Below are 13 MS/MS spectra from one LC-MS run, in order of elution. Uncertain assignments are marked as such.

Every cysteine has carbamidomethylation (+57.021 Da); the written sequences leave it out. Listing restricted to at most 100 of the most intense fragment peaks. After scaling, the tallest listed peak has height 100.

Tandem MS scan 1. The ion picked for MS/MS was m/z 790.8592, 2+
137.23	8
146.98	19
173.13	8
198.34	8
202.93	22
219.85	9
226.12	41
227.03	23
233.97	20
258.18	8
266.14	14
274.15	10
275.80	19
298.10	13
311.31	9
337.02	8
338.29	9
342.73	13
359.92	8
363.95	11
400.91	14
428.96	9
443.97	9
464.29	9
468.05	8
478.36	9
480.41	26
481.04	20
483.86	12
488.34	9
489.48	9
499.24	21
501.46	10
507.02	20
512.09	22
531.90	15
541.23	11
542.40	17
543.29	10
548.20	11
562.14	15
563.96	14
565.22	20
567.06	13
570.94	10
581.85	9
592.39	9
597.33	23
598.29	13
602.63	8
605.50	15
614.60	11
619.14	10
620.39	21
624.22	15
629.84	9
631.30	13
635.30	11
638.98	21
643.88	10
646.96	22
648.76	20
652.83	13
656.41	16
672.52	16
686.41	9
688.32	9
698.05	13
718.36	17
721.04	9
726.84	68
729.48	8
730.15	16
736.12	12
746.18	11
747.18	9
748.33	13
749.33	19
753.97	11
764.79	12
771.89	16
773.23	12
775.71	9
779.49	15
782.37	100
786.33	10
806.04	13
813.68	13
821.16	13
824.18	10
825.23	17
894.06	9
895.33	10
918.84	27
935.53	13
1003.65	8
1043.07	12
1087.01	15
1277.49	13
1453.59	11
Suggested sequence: KPEECASSSESIEK
Posterior probability: 98%
Also possible: none in contention
From protein: RNA-binding suppressor of PAS kinase protein 1 (RBS1, Q05672)
Measured neutral mass: 1579.704 Da
Fragment ions: 146.98 (y1), 226.12 (b2), 337.02 (b3-18), 698.05 (b6-17), 726.84 (y13(2+))

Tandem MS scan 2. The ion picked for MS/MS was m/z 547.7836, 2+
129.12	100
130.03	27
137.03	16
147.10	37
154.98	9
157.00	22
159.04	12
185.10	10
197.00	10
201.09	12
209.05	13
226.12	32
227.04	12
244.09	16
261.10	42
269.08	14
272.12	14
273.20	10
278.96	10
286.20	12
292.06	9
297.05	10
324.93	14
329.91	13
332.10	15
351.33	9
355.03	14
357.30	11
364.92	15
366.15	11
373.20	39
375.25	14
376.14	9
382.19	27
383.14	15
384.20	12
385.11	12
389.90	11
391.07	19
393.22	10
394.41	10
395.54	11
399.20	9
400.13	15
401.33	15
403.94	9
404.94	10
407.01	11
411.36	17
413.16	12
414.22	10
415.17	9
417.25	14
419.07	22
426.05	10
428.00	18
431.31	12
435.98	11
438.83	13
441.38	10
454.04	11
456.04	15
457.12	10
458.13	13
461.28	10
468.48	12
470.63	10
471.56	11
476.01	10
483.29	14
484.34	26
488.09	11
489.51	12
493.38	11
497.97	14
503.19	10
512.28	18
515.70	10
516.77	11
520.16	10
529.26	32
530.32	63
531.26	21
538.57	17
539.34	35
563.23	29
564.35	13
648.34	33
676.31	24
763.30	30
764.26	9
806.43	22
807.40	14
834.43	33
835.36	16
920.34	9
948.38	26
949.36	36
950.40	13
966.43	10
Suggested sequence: RDYQISANK
Posterior probability: 95%
Also possible: none in contention
From protein: N-glycosylase/DNA lyase (OGG1, P53397)
Measured neutral mass: 1093.553 Da
Fragment ions: 129.12 (a1), 147.10 (y1), 244.09 (a2 or y2-17), 261.10 (y2), 272.12 (b2), 332.10 (y3), 563.23 (b4), 564.35 (b4+i), 676.31 (b5), 763.30 (b6), 764.26 (b6+i), 834.43 (b7), 835.36 (b7+i), 948.38 (b8)

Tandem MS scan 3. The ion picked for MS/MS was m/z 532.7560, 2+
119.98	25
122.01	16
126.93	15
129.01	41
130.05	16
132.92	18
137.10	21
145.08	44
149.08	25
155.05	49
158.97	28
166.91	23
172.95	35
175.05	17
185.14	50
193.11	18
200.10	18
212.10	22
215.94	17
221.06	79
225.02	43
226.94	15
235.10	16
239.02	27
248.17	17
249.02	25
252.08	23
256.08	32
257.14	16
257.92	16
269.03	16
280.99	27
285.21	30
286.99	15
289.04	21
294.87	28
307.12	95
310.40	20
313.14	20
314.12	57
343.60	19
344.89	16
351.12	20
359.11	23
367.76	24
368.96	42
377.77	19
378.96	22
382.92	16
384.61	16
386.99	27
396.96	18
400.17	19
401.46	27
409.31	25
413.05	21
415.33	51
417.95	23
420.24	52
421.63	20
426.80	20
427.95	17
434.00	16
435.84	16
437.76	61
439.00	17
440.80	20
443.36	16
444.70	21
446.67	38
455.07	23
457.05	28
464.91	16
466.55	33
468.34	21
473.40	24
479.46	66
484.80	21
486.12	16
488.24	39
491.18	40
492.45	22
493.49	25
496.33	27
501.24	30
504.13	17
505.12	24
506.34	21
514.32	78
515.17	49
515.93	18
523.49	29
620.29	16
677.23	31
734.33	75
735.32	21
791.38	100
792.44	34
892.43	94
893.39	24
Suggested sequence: ATTGGGEALCK
Posterior probability: 99%
Also possible: none in contention
From protein: Cytosolic Fe-S cluster assembly factor NBP35 (NBP35, P52920)
Measured neutral mass: 1063.497 Da
Fragment ions: 145.08 (a2), 155.05 (b2-18), 172.95 (b2), 256.08 (b3-18), 307.12 (y2), 313.14 (b4-18), 420.24 (y3), 446.67 (y9(2+)), 491.18 (y4), 620.29 (y5), 677.23 (y6), 734.33 (y7), 735.32 (y7+i), 791.38 (y8), 792.44 (y8+i), 892.43 (y9), 893.39 (y9+i)

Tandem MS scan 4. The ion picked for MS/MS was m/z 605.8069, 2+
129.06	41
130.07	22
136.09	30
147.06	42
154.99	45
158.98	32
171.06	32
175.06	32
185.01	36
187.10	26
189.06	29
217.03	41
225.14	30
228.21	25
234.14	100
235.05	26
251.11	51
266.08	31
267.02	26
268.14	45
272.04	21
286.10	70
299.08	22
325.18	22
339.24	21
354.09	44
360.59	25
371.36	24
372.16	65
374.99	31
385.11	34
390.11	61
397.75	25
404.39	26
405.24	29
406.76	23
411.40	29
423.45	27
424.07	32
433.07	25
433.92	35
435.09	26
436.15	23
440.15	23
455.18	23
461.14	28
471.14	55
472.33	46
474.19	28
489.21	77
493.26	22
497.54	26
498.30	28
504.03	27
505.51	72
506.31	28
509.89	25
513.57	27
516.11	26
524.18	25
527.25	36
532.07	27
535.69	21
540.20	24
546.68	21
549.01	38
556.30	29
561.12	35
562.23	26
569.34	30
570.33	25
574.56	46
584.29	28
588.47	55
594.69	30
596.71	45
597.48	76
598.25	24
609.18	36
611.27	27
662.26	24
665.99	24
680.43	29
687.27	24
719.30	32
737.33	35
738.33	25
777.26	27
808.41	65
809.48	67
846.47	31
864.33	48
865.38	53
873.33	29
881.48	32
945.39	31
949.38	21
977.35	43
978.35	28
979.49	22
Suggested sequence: VRDYENSISK
Posterior probability: 90%
Also possible: none in contention
From protein: Cohesin subunit SCC3 (IRR1, P40541)
Measured neutral mass: 1209.599 Da
Fragment ions: 129.06 (y1-18), 136.09 (immonium Y), 147.06 (y1), 228.21 (a2), 234.14 (y2), 339.24 (y6(2+)), 354.09 (b3-17), 371.36 (b3), 516.11 (b4-18), 556.30 (y9(2+)), 596.71 (precursor-18(2+)), 777.26 (b6), 864.33 (b7), 977.35 (b8), 978.35 (b8+i)

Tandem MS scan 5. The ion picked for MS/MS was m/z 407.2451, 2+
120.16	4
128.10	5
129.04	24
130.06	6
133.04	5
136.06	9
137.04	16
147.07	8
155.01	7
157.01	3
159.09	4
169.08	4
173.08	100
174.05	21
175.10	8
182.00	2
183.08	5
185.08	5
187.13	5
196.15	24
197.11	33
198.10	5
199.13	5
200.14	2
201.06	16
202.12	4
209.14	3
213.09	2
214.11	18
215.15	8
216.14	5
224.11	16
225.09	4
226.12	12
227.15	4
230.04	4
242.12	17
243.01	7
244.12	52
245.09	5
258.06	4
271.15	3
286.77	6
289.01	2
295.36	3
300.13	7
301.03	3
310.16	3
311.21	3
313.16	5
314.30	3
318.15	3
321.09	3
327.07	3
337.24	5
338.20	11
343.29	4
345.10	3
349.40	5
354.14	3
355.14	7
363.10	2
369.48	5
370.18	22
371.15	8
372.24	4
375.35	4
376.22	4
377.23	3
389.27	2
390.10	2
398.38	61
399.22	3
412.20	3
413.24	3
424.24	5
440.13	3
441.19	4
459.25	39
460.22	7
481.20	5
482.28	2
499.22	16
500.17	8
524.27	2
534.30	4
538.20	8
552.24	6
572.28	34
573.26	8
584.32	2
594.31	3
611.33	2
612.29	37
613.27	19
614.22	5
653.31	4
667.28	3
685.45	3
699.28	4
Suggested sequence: QIISQPK
Posterior probability: 99%
Also possible: none in contention
From protein: Vacuolar protein sorting-associated protein 1 (VPS1, P21576)
Measured neutral mass: 812.476 Da
Fragment ions: 129.04 (y1-18), 147.07 (y1), 214.11 (a2), 224.11 (b2-18), 226.12 (y2-18), 242.12 (b2), 244.12 (y2), 337.24 (b3-18), 338.20 (b3-17), 398.38 (precursor-18(2+)), 424.24 (b4-18), 441.19 (y4-18), 459.25 (y4), 460.22 (y4+i), 552.24 (b5-18), 572.28 (y5), 573.26 (y5+i), 685.45 (y6)

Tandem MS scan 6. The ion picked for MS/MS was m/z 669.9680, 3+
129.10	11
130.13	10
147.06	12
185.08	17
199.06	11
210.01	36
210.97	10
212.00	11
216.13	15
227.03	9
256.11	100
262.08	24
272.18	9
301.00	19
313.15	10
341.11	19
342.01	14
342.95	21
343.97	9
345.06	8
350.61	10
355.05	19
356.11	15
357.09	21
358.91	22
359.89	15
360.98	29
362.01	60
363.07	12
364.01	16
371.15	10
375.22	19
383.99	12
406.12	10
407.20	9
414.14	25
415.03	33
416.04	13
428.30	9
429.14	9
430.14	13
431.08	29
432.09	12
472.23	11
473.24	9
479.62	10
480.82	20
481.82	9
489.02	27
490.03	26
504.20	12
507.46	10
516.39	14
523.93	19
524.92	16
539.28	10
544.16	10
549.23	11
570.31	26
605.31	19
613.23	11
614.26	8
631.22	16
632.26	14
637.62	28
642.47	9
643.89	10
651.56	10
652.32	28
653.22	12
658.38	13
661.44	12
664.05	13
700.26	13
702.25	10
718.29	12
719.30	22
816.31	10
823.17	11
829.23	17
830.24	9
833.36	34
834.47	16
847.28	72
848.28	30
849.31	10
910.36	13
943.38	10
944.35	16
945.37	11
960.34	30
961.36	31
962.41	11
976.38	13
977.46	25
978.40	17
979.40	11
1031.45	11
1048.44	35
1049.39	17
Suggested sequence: HYNESSELSQNNTEIDK
Posterior probability: 99%
Also possible: none in contention
From protein: Kelch repeat-containing protein 1 (KEL1, P38853)
Measured neutral mass: 2006.882 Da
Fragment ions: 129.10 (y1-18), 147.06 (y1), 262.08 (y2), 301.00 (b2), 375.22 (y3), 415.03 (b3), 416.04 (b3+i), 480.82 (b8(2+)), 504.20 (y4), 544.16 (b4), 605.31 (y5), 613.23 (b5-18), 631.22 (b5), 700.26 (b6-18), 702.25 (b12(2+) or y6-17), 718.29 (b6), 719.30 (y6), 816.31 (y7-17), 829.23 (b7-18), 833.36 (y7), 834.47 (y7+i), 847.28 (b7), 848.28 (b7+i), 960.34 (b8), 961.36 (y8), 962.41 (y8+i), 1048.44 (y9), 1049.39 (y9+i)

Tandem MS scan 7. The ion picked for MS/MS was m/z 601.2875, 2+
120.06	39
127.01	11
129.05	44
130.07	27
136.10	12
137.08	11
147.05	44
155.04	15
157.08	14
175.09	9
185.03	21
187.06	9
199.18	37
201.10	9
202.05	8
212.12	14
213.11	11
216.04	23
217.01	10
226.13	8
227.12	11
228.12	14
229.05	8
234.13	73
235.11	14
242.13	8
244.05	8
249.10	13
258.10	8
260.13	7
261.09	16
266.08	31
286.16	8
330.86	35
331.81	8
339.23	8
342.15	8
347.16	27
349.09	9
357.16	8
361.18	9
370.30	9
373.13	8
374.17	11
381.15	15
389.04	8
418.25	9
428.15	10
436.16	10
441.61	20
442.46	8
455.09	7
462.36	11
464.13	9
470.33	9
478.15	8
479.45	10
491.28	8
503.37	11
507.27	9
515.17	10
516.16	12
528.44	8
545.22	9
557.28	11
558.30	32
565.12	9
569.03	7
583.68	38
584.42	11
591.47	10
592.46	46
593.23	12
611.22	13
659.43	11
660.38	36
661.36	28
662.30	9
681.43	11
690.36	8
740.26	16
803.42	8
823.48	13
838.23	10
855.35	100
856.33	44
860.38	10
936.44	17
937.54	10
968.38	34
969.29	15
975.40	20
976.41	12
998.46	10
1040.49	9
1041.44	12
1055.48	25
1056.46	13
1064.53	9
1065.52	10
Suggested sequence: RCFFEDLSK
Posterior probability: 99%
Also possible: none in contention
From protein: Endosomal protein P24B (EMP24, P32803)
Measured neutral mass: 1200.560 Da
Fragment ions: 120.06 (immonium F), 129.05 (a1), 147.05 (y1), 234.13 (y2), 347.16 (y3), 436.16 (a3), 462.36 (y4), 464.13 (b3), 592.46 (precursor-18(2+)), 611.22 (b4), 740.26 (b5), 855.35 (b6), 856.33 (b6+i), 968.38 (b7), 969.29 (b7+i), 1055.48 (b8), 1056.46 (b8+i)

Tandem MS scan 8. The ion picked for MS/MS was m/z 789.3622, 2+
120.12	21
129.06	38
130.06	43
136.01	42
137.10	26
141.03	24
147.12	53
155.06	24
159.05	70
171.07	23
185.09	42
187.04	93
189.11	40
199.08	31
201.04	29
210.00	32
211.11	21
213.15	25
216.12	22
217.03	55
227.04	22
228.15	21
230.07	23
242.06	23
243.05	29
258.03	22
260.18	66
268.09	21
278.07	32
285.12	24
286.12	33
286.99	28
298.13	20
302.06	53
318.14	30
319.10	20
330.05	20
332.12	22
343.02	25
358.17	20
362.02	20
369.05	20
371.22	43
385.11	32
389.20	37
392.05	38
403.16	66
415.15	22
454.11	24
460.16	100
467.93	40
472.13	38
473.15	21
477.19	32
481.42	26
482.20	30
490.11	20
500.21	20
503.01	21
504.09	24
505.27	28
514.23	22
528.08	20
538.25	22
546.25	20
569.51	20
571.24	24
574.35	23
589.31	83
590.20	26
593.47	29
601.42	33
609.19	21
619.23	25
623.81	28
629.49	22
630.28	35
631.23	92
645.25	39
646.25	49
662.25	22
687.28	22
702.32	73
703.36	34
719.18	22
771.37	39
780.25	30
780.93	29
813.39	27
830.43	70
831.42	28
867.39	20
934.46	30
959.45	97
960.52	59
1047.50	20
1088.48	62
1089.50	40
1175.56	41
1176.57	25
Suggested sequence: GEDTSEEQLEAEIK
Posterior probability: 99%
Also possible: none in contention
From protein: PAB1-binding protein 2 (PBP2, P38151)
Measured neutral mass: 1576.710 Da
Fragment ions: 129.06 (y1-18), 147.12 (y1), 159.05 (a2), 187.04 (b2), 260.18 (y2), 302.06 (b3), 385.11 (b4-18), 389.20 (y3), 403.16 (b4), 460.16 (y4), 472.13 (b5-18), 490.11 (b5), 571.24 (y5-18), 589.31 (y5), 590.20 (y5+i), 619.23 (b6), 702.32 (y6), 703.36 (y6+i), 780.25 (precursor-18(2+)), 813.39 (y7-17), 830.43 (y7), 831.42 (y7+i), 959.45 (y8), 960.52 (y8+i), 1088.48 (y9), 1089.50 (y9+i), 1175.56 (y10), 1176.57 (y10+i)

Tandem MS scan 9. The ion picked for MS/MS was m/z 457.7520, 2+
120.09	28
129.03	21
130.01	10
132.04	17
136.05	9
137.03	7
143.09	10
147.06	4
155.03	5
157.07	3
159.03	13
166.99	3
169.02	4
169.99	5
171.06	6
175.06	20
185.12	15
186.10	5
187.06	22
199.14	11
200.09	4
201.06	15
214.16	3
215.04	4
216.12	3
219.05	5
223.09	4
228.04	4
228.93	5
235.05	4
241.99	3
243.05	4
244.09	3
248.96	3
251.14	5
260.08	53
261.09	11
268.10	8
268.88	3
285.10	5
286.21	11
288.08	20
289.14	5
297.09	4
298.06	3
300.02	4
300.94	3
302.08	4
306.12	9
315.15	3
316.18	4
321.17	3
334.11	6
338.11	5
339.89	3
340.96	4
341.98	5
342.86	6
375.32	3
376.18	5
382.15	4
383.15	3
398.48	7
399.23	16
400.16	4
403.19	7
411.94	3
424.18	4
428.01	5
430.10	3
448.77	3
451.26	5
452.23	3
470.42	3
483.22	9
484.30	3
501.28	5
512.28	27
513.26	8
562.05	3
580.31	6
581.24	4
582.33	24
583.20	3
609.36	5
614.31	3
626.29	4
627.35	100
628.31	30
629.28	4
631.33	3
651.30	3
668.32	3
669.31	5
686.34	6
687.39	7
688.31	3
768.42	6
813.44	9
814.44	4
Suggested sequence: [+42.0106]-GEGLLDLR
Posterior probability: 95%
Also possible: none in contention
From protein: 2-hydroxy-palmitic acid dioxygenase MPO1 (MPO1, P25338)
Measured neutral mass: 913.489 Da
Fragment ions: 175.06 (y1), 201.06 (a2), 268.10 (b3-18), 286.21 (b3), 288.08 (y2), 399.23 (b4), 400.16 (b4+i), 403.19 (y3), 512.28 (b5), 513.26 (b5+i), 609.36 (b6-18), 627.35 (b6), 628.31 (b6+i)

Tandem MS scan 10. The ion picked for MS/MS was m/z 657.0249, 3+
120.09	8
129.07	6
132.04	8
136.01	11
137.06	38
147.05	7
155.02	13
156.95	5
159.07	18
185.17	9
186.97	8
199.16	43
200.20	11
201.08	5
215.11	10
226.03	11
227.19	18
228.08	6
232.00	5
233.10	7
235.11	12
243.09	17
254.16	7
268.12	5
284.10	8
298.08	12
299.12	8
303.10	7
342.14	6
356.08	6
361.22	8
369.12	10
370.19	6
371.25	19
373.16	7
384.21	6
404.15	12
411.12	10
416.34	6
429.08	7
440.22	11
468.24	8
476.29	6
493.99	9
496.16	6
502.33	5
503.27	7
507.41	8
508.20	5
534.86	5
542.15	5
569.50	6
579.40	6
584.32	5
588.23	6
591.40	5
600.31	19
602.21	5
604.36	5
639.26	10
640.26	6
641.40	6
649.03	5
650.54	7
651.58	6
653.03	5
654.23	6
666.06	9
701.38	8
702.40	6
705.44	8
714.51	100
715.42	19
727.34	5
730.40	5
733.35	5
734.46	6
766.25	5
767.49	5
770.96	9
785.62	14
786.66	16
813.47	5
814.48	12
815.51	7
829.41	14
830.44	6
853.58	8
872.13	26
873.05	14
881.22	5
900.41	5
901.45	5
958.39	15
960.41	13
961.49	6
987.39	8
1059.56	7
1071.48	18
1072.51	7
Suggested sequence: LIDSLPGVDVSAEEQLRK
Posterior probability: 99%
Also possible: none in contention
From protein: Mediator of RNA polymerase II transcription subunit 21 (SRB7, P47822)
Measured neutral mass: 1968.053 Da
Fragment ions: 129.07 (y1-18), 147.05 (y1), 199.16 (a2), 227.19 (b2), 303.10 (y2), 342.14 (b3), 411.12 (b4-18), 416.34 (y3), 429.08 (b4), 542.15 (b5), 639.26 (b6), 666.06 (y12(2+)), 714.51 (y13(2+)), 770.96 (y14(2+)), 814.48 (y15(2+)), 872.13 (y16(2+)), 960.41 (y8), 961.49 (y8+i), 1059.56 (y9)

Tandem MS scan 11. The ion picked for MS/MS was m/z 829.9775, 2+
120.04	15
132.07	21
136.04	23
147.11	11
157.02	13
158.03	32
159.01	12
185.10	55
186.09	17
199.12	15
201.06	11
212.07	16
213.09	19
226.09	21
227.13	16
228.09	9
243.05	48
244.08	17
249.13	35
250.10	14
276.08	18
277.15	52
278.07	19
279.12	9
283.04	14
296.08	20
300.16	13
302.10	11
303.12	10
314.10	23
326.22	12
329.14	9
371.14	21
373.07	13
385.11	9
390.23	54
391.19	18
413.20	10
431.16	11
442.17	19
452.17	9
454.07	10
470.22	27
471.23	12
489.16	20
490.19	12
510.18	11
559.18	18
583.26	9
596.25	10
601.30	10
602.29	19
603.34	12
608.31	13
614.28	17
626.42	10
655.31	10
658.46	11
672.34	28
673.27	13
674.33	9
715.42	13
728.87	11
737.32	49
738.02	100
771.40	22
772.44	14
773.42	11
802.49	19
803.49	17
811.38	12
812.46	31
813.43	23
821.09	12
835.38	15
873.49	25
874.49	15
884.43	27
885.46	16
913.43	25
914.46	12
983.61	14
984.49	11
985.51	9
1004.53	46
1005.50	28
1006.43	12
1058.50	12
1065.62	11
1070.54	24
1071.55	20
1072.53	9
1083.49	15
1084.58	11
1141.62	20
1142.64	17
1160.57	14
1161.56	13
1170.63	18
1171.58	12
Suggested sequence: AWEITAGKLSLVDKK
Posterior probability: 70%
Also possible: none in contention
Measured neutral mass: 1657.940 Da
Fragment ions: 147.11 (y1), 390.23 (y3), 391.19 (y3+i), 489.16 (y4), 583.26 (b5-18), 601.30 (b5), 602.29 (y5), 672.34 (b6), 673.27 (b6+i), 802.49 (y7), 821.09 (precursor-18(2+)), 1058.50 (y10), 1170.63 (b11), 1171.58 (b11+i)

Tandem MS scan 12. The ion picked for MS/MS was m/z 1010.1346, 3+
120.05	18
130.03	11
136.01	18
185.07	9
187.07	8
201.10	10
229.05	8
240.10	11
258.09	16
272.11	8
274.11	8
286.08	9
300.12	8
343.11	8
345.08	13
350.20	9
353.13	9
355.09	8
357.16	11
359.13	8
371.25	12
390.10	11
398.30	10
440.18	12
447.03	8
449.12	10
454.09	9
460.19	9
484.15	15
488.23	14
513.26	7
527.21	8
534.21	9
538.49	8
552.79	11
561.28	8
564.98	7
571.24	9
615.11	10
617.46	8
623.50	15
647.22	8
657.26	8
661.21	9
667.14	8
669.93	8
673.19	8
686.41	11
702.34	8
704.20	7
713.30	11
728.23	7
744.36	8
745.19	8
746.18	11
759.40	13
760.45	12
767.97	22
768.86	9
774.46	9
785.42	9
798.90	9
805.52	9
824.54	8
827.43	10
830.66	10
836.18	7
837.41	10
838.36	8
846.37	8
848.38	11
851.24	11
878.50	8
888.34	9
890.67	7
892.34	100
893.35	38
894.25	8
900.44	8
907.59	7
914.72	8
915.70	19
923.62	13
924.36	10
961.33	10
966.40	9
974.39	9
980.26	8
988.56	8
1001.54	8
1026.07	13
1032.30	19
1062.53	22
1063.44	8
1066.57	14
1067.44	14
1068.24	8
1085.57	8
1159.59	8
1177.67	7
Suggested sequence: VTAGEIDQFAGGVSGEVAYDGIPQEEMMK
Posterior probability: 90%
Also possible: none in contention
From protein: Protein SNQ2 (SNQ2, P32568)
Measured neutral mass: 3027.382 Da
Fragment ions: 120.05 (immonium F), 130.03 (y1-17), 136.01 (immonium Y), 201.10 (b2), 272.11 (b3), 398.30 (y6(2+)), 440.18 (b5-18), 571.24 (b6), 667.14 (y5), 686.41 (b7 or b15-18(2+)), 892.34 (y7), 893.35 (y7+i), 961.33 (b9), 1062.53 (y9), 1063.44 (y9+i), 1177.67 (y10)

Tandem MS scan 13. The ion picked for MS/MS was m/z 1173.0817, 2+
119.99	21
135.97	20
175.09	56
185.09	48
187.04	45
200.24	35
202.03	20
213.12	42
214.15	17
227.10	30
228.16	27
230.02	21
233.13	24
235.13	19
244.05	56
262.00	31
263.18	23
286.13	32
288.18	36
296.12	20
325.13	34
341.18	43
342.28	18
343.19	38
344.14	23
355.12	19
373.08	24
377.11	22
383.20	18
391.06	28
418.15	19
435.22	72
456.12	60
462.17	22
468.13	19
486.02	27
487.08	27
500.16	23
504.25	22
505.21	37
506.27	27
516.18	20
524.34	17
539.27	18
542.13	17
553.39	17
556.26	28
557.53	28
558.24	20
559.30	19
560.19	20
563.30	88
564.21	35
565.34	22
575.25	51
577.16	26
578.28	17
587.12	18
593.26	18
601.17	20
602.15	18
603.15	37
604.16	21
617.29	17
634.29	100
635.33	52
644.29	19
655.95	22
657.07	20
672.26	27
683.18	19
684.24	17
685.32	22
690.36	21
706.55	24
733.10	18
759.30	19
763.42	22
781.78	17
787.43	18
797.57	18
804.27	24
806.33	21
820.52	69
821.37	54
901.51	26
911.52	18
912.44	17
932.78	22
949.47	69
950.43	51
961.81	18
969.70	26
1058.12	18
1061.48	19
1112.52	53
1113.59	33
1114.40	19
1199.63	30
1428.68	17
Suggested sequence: IVQDFNSLTQSYEWAQFIR
Posterior probability: 99%
Also possible: none in contention
From protein: Protein TBF1 (TBF1, Q02457)
Measured neutral mass: 2344.149 Da
Fragment ions: 119.99 (immonium F), 135.97 (immonium Y), 175.09 (y1), 185.09 (a2), 213.12 (b2), 288.18 (y2), 341.18 (b3), 435.22 (y3), 456.12 (b4), 563.30 (y4), 564.21 (y4+i), 575.25 (a5), 603.15 (b5), 617.29 (y5-17), 634.29 (y5), 635.33 (y5+i), 787.43 (b7-17), 804.27 (b7), 820.52 (y6), 949.47 (y7), 950.43 (y7+i), 1112.52 (y8), 1113.59 (y8+i), 1199.63 (y9), 1428.68 (y11)

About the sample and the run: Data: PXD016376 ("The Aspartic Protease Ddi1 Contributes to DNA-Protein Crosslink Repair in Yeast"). Organism(s): Saccharomyces cerevisiae. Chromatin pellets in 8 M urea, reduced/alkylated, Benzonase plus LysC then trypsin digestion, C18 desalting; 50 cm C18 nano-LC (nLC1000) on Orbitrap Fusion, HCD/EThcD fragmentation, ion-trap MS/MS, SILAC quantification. The sample: material: chromatin fraction. Digestion of the proteins employed trypsin. Mass spectrometer: Orbitrap Fusion. Fragmentation method: HCD. Expect fragment mass errors of up to 0.5 m/z.